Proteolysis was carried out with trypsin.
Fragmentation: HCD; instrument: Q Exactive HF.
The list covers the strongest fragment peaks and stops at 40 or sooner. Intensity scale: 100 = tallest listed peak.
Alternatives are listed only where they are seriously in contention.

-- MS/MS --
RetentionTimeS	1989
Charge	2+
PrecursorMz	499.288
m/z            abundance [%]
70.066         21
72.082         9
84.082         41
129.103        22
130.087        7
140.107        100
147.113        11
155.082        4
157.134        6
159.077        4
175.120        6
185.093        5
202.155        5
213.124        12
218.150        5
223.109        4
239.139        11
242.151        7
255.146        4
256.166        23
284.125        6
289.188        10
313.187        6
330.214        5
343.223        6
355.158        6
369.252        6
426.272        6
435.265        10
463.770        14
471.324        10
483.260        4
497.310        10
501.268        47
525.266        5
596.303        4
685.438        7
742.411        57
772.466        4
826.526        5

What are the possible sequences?
AK(prop)GK(prop)PDAAK (90%)

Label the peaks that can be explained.
y7 = 742.411, y5 = 501.268, Imm-K-NH3 = 84.082, b2 = 256.166, y1-H2O = 129.103, Imm-P = 70.066, y8^2 = 463.770, b2-NH3 = 239.139, y1 = 147.113, y3 = 289.188, b4 = 497.310, K(prop)G internal = 242.151, y1-NH3 = 130.087, K(prop)GK(prop) internal = 426.272, b3 = 313.187, PDA internal = 284.125, y2 = 218.150, y5-H2O = 483.260

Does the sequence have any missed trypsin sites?
There are none.

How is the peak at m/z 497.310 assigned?
The annotation at m/z 497.310 is b4, which stands for the first 4 residues (AKGK), charge 1+.

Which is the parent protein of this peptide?
High mobility group protein B1 (HMGB1, P09429), residues 164 to 172.